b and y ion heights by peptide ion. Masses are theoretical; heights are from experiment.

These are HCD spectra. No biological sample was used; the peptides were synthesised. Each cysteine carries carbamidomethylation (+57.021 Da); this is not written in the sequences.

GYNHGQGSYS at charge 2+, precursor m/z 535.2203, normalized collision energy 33
106.050 : 0.458 [y1]
269.113 : 0.532 [y2]
472.194 : 0.213 [b4]
657.274 : 0.383 [b6]
714.295 : 0.277 [b7]
801.327 : 1.000 [b8]
849.349 : 0.096 [y8]
964.391 : 0.213 [b9]

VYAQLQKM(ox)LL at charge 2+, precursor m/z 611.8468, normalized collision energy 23
132.102 : 0.050 [y1]
245.186 : 0.180 [y2]
263.139 : 0.450 [b2]
334.176 : 0.160 [b3]
392.221 : 0.070 [y3]
416.240 : 0.060 [b7²⁺]
445.262 : 0.020 [y7²⁺]
462.235 : 0.140 [b4]
480.781 : 0.120 [y8²⁺]
489.758 : 1.000 [b8²⁺]
520.316 : 0.210 [y4]
546.299 : 0.370 [b9²⁺]
562.313 : 0.100 [y9²⁺]
575.319 : 0.140 [b5]
648.375 : 0.250 [y5]
703.377 : 0.130 [b6]
761.459 : 0.270 [y6]
831.472 : 0.300 [b7]
889.518 : 0.150 [y7]
960.555 : 0.530 [y8]
978.508 : 0.430 [b8]
1091.592 : 0.130 [b9]
1123.618 : 0.050 [y9]

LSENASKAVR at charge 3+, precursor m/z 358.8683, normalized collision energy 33
175.119 : 0.490 [y1]
201.123 : 0.040 [b2]
237.163 : 0.020 [y4²⁺]
274.187 : 0.140 [y2]
280.679 : 0.100 [y5²⁺]
316.198 : 0.170 [y6²⁺]
345.224 : 0.630 [y3]
373.219 : 0.310 [y7²⁺]
437.741 : 0.090 [y8²⁺]
473.319 : 0.390 [y4]
481.257 : 0.260 [y9²⁺]
560.352 : 1.000 [y5]
631.389 : 0.720 [y6]
745.432 : 0.950 [y7]
874.474 : 0.040 [y8]

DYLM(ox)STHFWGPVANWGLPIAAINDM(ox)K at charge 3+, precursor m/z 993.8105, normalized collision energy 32
147.113 : 0.030 [y1]
279.098 : 0.140 [b2]
294.148 : 0.140 [y2]
392.182 : 0.090 [b3]
409.175 : 0.060 [y3]
494.760 : 0.210 [y9²⁺]
523.218 : 0.250 [y4]
539.217 : 0.050 [b4]
551.302 : 0.090 [y10²⁺]
627.766 : 0.040 [b10²⁺]
636.302 : 0.130 [y5]
676.292 : 0.110 [b11²⁺]
707.339 : 0.210 [y6]
725.827 : 0.060 [b12²⁺]
761.345 : 0.050 [b13²⁺]
778.376 : 0.400 [y7]
818.367 : 0.040 [b14²⁺]
864.356 : 0.090 [b7]
891.460 : 0.100 [y8]
911.406 : 0.070 [b15²⁺]
939.917 : 0.030 [b16²⁺]
988.513 : 1.000 [y9]
1011.424 : 0.150 [b8]
1101.597 : 0.050 [y10]
1158.619 : 0.220 [y11]
1197.503 : 0.170 [b9]
1254.525 : 0.220 [b10]
1344.698 : 0.040 [y12]
1450.646 : 0.080 [b12]
1458.741 : 0.040 [y13]
1521.683 : 0.080 [b13]
1635.726 : 0.050 [b14]
1878.827 : 0.020 [b16]

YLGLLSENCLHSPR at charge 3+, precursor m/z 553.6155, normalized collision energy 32
175.119 : 0.100 [y1]
248.635 : 0.020 [y4²⁺]
272.172 : 0.360 [y2]
277.155 : 0.450 [b2]
334.176 : 0.430 [b3]
359.204 : 0.660 [y3]
385.192 : 0.040 [y6²⁺]
442.214 : 0.150 [y7²⁺]
447.260 : 0.060 [b4]
496.263 : 0.500 [y4]
506.735 : 0.130 [y8²⁺]
550.251 : 0.790 [y9²⁺]
606.793 : 0.830 [y10²⁺]
609.347 : 0.180 [y5]
663.335 : 0.170 [y11²⁺]
691.846 : 1.000 [y12²⁺]
748.388 : 0.190 [y13²⁺]
769.377 : 0.170 [y6]
883.420 : 0.310 [y7]
1012.463 : 0.200 [y8]
1099.495 : 0.580 [y9]
1212.579 : 0.100 [y10]